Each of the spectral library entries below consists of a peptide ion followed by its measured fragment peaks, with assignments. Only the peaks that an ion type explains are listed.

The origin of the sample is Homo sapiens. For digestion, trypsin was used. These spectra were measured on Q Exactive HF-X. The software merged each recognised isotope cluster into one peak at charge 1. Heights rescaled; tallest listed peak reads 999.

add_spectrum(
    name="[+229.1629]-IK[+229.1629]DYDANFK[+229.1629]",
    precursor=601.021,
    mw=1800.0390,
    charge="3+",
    productMz=[230.170,315.259,343.254,376.276,523.344,637.387,708.424,815.539,986.514,1093.630,1164.667,1278.709,1458.798,1801.054],
    relInt=[335,92,139,83,44,31,81,205,38,204,28,62,34,999],
    ann=["cleaved tag","a1","b1","y1","y2","y3","y4","b3","y6","b5","b6","b7","y8","p"]
)
P(correct): 99%